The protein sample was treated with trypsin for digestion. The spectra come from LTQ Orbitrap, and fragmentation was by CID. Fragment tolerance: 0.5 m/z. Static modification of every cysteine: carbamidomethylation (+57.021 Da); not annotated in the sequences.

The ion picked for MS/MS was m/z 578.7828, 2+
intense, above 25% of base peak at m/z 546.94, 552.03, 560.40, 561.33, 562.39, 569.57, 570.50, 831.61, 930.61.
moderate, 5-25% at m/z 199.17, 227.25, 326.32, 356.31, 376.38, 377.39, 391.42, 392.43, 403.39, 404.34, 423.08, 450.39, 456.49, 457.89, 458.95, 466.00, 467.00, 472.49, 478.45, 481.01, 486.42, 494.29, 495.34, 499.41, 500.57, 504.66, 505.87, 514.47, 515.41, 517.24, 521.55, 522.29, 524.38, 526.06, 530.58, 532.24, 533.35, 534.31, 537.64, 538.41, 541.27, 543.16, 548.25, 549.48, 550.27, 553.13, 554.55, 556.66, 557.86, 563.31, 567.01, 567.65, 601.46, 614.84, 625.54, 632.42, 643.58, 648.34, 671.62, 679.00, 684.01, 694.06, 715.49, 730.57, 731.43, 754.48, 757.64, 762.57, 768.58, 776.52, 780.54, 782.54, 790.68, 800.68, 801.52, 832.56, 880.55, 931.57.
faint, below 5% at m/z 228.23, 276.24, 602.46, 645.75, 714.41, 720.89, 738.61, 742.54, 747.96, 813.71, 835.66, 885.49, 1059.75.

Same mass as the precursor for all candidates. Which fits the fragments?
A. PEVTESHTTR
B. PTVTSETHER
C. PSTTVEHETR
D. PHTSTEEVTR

Option A, PEVTESHTTR. b and y ion matches: 15 for A, 6 for B, 7 for C and 8 for D.

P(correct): 99%
Marked peaks: 199.17 a2; 227.25 b2; 276.24 y2; 326.32 b3; 377.39 y3; 466.00 y8²⁺; 514.47 y4; 538.41 b5-H2O; 569.57 precursor-H2O²⁺; 601.46 y5; 602.46 y5 iso1; 643.58 b6; 730.57 y6; 731.43 y6 iso1; 762.57 b7-H2O; 780.54 b7; 831.61 y7; 832.56 y7 iso1; 930.61 y8; 931.57 y8 iso1; 1059.75 y9